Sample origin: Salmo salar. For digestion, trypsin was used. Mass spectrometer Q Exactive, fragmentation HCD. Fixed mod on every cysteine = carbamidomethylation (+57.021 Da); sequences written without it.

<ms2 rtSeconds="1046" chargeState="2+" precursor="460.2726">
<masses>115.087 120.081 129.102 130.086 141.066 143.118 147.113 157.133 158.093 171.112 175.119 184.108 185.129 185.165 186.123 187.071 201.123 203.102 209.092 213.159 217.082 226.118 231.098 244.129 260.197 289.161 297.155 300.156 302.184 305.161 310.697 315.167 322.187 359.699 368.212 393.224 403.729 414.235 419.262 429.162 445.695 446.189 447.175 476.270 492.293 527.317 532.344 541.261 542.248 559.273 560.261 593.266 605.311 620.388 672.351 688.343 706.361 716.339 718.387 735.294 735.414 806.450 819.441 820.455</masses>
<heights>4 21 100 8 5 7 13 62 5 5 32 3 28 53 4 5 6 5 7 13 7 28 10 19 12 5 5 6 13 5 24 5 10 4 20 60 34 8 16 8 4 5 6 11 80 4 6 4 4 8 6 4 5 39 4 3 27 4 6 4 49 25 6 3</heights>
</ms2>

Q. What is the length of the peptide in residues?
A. It has 8 residues.

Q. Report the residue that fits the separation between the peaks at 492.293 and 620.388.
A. The peaks are 128.095 apart, matching lysine (K) with residue mass 128.095.

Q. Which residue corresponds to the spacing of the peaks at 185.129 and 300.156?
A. A gap of 115.027 fits aspartate (D), residue mass 115.027.

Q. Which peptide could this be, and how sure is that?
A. LADKVAFR - 0.99

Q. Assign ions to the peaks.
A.
175.119,y1 +R
322.187,y2 +F
393.224,y3 +A
492.293,y4 +V
620.388,y5 +K
310.697,y5(2+)
735.414,y6 +D
368.212,y6(2+)
806.450,y7 +A
403.729,y7(2+)
185.129,b2 +LA
300.156,b3 +D
527.317,b5 +KV
158.093,y1-NH3
305.161,y2-NH3
302.184,y5-NH3(2+)
718.387,y6-NH3
359.699,y6-NH3(2+)
157.133,a2
143.118,int(VA-CO)
171.112,int(VA)
187.071,int(AD)
244.129,int(DK)
315.167,int(ADK)
414.235,int(ADKV)
120.081,Imm-F
Probably mixed in: VLTESEIK/2 at m/z 459.76, with y1 147.113, b2 213.159, y2 260.197, y4 476.270, y5 605.311, y6 706.361, y7 819.441